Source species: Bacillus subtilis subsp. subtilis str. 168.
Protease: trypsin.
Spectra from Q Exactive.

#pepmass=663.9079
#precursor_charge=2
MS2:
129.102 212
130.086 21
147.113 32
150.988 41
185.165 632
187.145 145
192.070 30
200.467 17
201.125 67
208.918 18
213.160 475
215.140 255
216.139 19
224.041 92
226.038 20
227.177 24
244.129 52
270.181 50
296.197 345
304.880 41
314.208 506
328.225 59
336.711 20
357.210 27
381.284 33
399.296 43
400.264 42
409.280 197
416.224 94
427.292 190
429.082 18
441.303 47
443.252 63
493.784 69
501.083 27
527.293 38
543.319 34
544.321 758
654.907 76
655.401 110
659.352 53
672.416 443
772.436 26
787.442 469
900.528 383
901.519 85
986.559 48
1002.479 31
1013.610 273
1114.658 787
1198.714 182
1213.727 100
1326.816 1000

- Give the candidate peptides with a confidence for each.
  IVTLLDKPSGRK
Confidence: confident, 99%

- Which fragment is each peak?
  147.11 y1; 544.32 y5; 672.42 y6; 336.71 y6(2+); 787.44 y7; 900.53 y8; 1013.61 y9; 1114.66 y10; 1213.73 y11; 213.16 b2; 314.21 b3; 427.29 b4; 655.40 b6; 129.10 y1-H2O; 130.09 y1-NH3; 527.29 y5-NH3; 296.20 b3-H2O; 409.28 b4-H2O; 185.17 a2; 399.30 a4; 654.91 precursor-H2O(2+); 1326.82 precursor; 187.15 TL-CO internal; 201.13 VT internal; 215.14 TL internal; 227.18 LL internal; 244.13 DK internal; 328.23 TLL internal; 443.25 TLLD internal

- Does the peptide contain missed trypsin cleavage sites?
  1, after R11.

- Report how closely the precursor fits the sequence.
  With a calculated m/z of 663.9088, the error comes to -1.4 ppm.

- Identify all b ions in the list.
  b2, b3, b4 and b6.